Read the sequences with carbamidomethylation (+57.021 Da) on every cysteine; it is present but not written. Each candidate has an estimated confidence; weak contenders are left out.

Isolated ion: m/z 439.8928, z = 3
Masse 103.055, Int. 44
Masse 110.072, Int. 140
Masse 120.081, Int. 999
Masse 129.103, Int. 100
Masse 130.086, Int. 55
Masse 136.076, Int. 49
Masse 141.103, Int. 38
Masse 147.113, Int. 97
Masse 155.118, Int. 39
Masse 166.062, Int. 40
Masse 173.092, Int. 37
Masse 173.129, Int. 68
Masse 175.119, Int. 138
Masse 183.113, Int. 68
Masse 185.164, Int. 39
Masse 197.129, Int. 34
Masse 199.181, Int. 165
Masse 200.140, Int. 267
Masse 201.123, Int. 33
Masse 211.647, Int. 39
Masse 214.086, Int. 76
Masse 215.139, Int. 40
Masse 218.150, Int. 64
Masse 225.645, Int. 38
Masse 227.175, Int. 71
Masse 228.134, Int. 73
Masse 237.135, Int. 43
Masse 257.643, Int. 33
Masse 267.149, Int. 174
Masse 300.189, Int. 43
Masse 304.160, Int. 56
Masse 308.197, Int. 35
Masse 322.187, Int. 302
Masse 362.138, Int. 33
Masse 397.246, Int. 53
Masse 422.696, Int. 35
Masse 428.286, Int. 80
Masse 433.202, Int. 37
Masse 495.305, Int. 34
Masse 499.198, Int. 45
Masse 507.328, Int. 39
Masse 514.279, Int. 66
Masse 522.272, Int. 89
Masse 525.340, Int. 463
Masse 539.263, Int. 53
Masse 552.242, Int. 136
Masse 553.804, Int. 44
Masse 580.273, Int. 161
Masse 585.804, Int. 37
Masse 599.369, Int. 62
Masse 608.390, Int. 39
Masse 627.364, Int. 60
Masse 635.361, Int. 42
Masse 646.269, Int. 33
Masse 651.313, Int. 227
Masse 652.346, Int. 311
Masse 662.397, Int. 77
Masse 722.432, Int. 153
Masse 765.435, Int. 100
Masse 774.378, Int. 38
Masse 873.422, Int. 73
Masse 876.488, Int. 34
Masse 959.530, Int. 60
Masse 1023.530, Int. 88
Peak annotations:
147.113	y1+ +K
218.150	y2+ +A
428.286	y4+ +PL
525.340	y5+ +P
662.397	y6+ +H
876.488	y8+ +DV
1023.530	y9+ +M[Oxidation]
585.804	y10++ +F
129.103	y1-H2O+
130.086	y1-NH3+
200.140	y2-H2O+
201.123	y2-NH3+
959.530	y9-CH4SO+
553.804	y10-CH4SO++
267.149	a2+
308.197	PPL internal
362.138	M[Oxidation]DV internal
499.198	M[Oxidation]DVH internal
110.072	imm H
120.081	imm F
First choice: FFM[Oxidation]DVHPPLAK
Posterior probability: 0.99
Explained intensity: 46%
Bond coverage: 8 of 10
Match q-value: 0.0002
Protein's organism: Sordaria macrospora
Neutral mass: 1316.657 Da
Order taken from the database: D4-V5, P8-L9

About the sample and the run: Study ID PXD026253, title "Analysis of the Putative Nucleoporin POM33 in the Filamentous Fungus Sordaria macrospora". Sample species: Sordaria macrospora. Experimental condition: material: mycelium; medium: biomalt maize medium (BMM), liquid; time: 3 days growth; extract: anti-TagRFP-T pulldown, in-gel tryptic digest. Digested with trypsin. What were the spectra measured on? Q Exactive HF. Multiply charged fragments may be listed at their singly charged m/z, since the data were charge-deconvoluted.